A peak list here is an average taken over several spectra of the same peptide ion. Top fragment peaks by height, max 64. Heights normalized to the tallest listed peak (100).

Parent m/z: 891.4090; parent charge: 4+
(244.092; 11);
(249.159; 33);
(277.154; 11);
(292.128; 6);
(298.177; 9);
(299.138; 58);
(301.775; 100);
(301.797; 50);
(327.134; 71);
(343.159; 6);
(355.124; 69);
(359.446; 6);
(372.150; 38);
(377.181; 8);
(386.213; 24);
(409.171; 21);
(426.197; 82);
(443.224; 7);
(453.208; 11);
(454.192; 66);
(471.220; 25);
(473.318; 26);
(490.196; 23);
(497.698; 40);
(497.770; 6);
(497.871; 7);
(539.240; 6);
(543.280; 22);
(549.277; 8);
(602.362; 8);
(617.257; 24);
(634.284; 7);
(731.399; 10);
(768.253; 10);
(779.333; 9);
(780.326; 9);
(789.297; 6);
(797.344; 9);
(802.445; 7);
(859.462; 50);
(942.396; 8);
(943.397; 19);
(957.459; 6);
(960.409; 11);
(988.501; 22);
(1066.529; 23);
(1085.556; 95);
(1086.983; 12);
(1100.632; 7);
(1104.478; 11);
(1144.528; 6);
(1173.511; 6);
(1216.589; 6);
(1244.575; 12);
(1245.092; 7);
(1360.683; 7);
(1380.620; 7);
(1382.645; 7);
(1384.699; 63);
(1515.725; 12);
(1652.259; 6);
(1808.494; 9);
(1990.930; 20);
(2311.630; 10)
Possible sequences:
  QENVYYYITTLN[Deamidated]EN[Deamidated]YHMPAMPEGAEEGIRK	very strong
Modifications: deamidation on N12 and deamidation on N14; Elemental formula: C157H232N38O53S2; Protein: Pyruvate dehydrogenase E1 component (aceE, P0AFG8); Organism: Escherichia coli; Order not shown by the fragments: Q1-N3, I8-T10, L11-H16, P18-A19, G27-K30
Assigned peaks: y4 at 473.318, y5 at 602.362, y6 at 731.399, y7 at 802.445, y8 at 859.462, y9 at 988.501, y10 at 1085.556, y10++ at 543.280, y11 at 1216.589, y13 at 1384.699, y14 at 1515.725, y20++ at 1144.528, b3 at 372.150, b4 at 471.220, b5 at 634.284, b6 at 797.344, b7 at 960.409, b3-NH3 at 355.124, b4-H2O at 453.208, b4-NH3 at 454.192, b5-NH3 at 617.257, b6-H2O at 779.333, b6-NH3 at 780.326, b7-H2O at 942.396, b7-NH3 at 943.397, a4 at 443.224, int(EN) at 244.092, int(YI-CO) at 249.159, int(YI) at 277.154, int(YY-CO) at 299.138, int(YY) at 327.134, int(ENV) at 343.159, int(NVY) at 377.181, int(VYY) at 426.197, int(YYY) at 490.196

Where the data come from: The sample is from Escherichia coli. The peptide ions were fragmented by HCD.